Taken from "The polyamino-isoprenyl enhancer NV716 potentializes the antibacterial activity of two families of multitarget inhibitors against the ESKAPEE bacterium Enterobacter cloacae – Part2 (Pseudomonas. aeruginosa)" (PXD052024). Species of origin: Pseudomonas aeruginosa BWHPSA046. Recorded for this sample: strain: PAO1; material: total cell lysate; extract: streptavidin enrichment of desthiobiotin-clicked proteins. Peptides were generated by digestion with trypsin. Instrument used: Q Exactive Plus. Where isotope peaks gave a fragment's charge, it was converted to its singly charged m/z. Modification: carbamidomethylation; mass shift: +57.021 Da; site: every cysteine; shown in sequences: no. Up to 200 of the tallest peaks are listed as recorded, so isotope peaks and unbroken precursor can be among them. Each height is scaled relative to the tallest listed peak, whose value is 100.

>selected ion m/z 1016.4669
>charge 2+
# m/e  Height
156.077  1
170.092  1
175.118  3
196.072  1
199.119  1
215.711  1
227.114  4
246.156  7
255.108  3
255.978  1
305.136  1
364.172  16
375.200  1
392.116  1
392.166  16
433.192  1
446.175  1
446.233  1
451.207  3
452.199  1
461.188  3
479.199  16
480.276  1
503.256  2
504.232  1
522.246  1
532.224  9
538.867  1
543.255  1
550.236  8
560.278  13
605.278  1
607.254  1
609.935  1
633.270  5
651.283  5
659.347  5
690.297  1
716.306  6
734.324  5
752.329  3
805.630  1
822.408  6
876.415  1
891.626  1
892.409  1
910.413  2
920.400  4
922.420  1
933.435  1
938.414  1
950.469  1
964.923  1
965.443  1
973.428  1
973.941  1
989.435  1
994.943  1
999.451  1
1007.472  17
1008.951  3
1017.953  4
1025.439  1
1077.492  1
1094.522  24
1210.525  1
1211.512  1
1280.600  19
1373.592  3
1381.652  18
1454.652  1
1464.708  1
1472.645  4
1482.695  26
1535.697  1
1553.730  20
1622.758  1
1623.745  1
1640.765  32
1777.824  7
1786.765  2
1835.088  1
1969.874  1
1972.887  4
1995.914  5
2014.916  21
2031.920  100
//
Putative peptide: MVT[Formyl]YAGADKESGQFSWAR
Assignment confidence: speculative, 20%
Alternatives: [Formyl]-MVTYAGADKESGQFSWAR, speculative, 15%
The doubt is over which residue is modified.
Ion assignments for the leading candidate: 175.118 = y1, 246.156 = y2, 633.270 = b6-H2O, 651.283 = b6, 892.409 = y16-H2O++, 920.400 = b17-H2O++, 965.443 = b9, 1007.472 = p-H2O++, 1381.652 = y12, 1786.765 = b16, 2031.920 = p